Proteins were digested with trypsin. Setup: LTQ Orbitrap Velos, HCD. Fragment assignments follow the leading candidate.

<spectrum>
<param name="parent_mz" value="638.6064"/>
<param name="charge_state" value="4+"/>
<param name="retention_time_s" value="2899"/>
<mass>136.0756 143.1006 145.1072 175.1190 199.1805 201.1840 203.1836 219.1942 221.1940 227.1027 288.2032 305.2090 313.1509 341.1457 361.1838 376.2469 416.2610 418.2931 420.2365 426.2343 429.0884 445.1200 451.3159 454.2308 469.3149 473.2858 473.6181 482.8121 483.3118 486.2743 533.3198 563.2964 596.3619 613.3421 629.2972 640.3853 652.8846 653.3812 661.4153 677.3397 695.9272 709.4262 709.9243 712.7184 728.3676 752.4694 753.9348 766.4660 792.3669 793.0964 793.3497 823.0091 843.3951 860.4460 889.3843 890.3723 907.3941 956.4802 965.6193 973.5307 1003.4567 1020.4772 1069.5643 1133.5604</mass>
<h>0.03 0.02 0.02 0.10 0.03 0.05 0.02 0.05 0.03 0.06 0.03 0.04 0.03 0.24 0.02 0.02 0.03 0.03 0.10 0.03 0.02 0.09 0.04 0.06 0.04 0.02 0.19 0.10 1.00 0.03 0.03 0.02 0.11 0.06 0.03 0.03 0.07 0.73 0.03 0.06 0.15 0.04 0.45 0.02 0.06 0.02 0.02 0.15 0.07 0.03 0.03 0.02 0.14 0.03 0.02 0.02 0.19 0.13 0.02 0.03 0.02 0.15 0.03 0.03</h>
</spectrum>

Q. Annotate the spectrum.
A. y1 at 175.1190 | internal-PE at 227.1027 | y2 at 288.2032 | tag ion at 305.2090 | internal-PEN at 341.1457 | y3 at 416.2610 | b1 at 420.2365 | internal-PENI at 454.2308 | b3^2 at 483.3118 | b2 at 533.3198 | y4 at 563.2964 | b5^2 at 596.3619 | y5-CH4SO at 613.3421 | b6^2 at 653.3812 | y5 at 677.3397 | b7^2 at 709.9243 | y6-CH4SO at 728.3676 | b8^2 at 766.4660 | y6 at 792.3669 | b9^2 at 823.0091 | y7-CH4SO at 843.3951 | y7-H2O at 889.3843 | y7-NH3 at 890.3723 | y7 at 907.3941 | y8-CH4SO at 956.4802 | b3 at 965.6193 | y8-NH3 at 1003.4567 | y8 at 1020.4772 | y9-CH4SO at 1069.5643 | y9 at 1133.5604

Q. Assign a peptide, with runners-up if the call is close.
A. [iTRAQ8plex]-DLK[iTRAQ8plex]PENILLDDNM[Oxidation]QIR
Estimated confidence: high

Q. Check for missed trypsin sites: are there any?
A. No site was missed.

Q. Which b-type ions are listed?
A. b1, b2, b3, b5, b6, b7, b8 and b9.

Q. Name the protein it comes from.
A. Phosphorylase b kinase gamma catalytic chain, liver/testis isoform (Phkg2, P31325, Rattus norvegicus), residues 153 to 168.